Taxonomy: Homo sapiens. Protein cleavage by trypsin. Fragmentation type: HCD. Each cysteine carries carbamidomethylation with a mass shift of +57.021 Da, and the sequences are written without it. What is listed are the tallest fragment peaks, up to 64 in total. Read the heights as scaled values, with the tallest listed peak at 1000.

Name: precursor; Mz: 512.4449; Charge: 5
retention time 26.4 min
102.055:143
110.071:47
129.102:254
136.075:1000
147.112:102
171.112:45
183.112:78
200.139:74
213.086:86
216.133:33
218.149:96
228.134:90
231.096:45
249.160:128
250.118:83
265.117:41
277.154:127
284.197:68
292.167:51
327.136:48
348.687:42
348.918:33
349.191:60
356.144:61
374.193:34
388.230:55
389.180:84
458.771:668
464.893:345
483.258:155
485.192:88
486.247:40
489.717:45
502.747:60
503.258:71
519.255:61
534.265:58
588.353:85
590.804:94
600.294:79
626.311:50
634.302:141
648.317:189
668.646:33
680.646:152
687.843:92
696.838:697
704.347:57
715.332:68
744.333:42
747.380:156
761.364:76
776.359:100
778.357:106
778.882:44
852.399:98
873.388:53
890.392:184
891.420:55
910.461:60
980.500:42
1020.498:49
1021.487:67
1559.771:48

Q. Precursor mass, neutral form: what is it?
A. 2557.188 Da, obtained as 5 × (m/z − 1.00728).

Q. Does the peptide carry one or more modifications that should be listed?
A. Yes, it is modified: deamidation on N16.

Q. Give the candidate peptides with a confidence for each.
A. LNYKPEEEYPDLSKHN(deam)NHMAK 90%; or LNYKPEEEYPDLSKHNN(deam)HMAK 10%

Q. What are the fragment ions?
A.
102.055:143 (imm(E))
110.071:47 (imm(H))
129.102:254 (y1-H2O)
136.075:1000 (imm(Y))
147.112:102 (y1)
171.112:45 (n/a)
183.112:78 (n/a)
200.139:74 (a2)
213.086:86 (int PD)
216.133:33 (int SK)
218.149:96 (y2)
228.134:90 (b2)
231.096:45 (n/a)
249.160:128 (n/a)
250.118:83 (n/a)
265.117:41 (n/a)
277.154:127 (n/a)
284.197:68 (n/a)
292.167:51 (int YK)
327.136:48 (n/a)
348.687:42 (n/a)
348.918:33 (n/a)
349.191:60 (y3)
356.144:61 (int PEE)
374.193:34 (n/a)
388.230:55 (n/a)
389.180:84 (n/a)
458.771:668 (n/a)
464.893:345 (y12^3+)
483.258:155 (n/a)
485.192:88 (n/a)
486.247:40 (y4)
489.717:45 (n/a)
502.747:60 (n/a)
503.258:71 (n/a)
519.255:61 (y13^3+)
534.265:58 (y9^2+)
588.353:85 (n/a)
590.804:94 (y10^2+)
600.294:79 (y5)
626.311:50 (n/a)
634.302:141 (n/a)
648.317:189 (y11^2+)
668.646:33 (n/a)
680.646:152 (y17^3+)
687.843:92 (y12-H2O^2+)
696.838:697 (y12^2+)
704.347:57 (n/a)
715.332:68 (y6)
744.333:42 (n/a)
747.380:156 (n/a)
761.364:76 (n/a)
776.359:100 (n/a)
778.357:106 (y13^2+)
778.882:44 (n/a)
852.399:98 (n/a)
873.388:53 (n/a)
890.392:184 (n/a)
891.420:55 (n/a)
910.461:60 (n/a)
980.500:42 (n/a)
1020.498:49 (n/a)
1021.487:67 (n/a)
1559.771:48 (n/a)